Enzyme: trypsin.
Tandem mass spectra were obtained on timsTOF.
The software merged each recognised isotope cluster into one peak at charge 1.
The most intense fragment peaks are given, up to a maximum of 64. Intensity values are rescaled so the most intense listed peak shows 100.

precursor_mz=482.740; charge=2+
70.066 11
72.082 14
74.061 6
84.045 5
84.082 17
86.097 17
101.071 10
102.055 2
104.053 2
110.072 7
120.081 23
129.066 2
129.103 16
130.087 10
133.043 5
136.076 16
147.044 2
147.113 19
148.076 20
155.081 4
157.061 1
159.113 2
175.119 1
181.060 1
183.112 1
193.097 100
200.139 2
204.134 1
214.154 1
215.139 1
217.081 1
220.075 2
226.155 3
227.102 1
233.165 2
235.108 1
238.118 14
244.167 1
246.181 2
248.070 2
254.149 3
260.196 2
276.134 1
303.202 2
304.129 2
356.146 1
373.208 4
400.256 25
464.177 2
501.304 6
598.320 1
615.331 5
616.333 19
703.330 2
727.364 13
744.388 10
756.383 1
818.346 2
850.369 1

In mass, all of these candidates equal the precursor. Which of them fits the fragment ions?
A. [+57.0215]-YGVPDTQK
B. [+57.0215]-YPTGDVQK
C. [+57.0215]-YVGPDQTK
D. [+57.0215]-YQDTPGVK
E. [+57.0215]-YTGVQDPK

Option D. Count the b and y ions that match: 2 for A, 2 for B, 2 for C, 8 for D and 3 for E.

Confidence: 85%
Fragment matches: immonium P 70.066, immonium V 72.082, immonium T 74.061, immonium Q-NH3 84.045, immonium K-NH3 84.082, immonium Q 101.071, y1-H2O 129.103, y1-NH3 130.087, immonium Y 136.076, y1 147.113, int(PG) 155.081, a1 193.097, int(DT) 217.081, y2 246.181, int(PGV) 254.149, y3 303.202, y4 400.256, b3 464.177, y5 501.304, y6-H2O 598.320, y6 616.333, y7-NH3 727.364, y7 744.388